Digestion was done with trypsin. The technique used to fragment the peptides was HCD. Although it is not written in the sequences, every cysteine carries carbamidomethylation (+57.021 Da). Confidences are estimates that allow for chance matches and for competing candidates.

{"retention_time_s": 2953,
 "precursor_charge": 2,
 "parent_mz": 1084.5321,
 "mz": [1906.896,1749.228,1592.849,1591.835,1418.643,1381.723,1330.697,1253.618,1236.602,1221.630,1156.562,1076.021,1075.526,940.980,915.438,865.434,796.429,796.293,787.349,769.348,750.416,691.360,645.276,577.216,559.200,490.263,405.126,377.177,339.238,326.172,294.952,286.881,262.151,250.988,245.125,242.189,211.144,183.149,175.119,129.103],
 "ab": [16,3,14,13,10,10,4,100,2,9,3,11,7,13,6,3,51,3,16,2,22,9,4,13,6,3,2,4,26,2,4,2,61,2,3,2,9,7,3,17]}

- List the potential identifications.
    ATDSSDPLKPYQDFIIDSR: 99%

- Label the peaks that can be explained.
  - 175.119: y1
- 183.149: int. PL-CO
- 211.144: int. PL
- 242.189: int. LK
- 245.125: y2-NH3
- 262.151: y2
- 326.172: int. DPL
- 339.238: int. PLK
- 377.177: y3
- 405.126: int. DSSD
- 490.263: y4
- 559.200: b6-H2O
- 577.216: b6
- 691.360: y11^2
- 750.416: y6
- 787.349: b8
- 796.429: y13^2
- 865.434: y7
- 915.438: b9
- 940.980: y16^2
- 1075.526: prec-H2O^2
- 1076.021: prec-NH3^2
- 1156.562: y9
- 1236.602: y10-NH3
- 1253.618: y10
- 1381.723: y11
- 1418.643: b13
- 1591.835: y13
- 1592.849: y13 M+1
- 1906.896: b17

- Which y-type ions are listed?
  y1, y2, y3, y4, y6, y7, y9, y10, y11, y13 and y16.

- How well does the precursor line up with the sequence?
  Using the theoretical m/z of 1084.5289, one obtains an error of +2.9 ppm.

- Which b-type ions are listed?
  b6, b8, b9, b13 and b17.

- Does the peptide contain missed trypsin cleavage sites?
  No missed cleavages.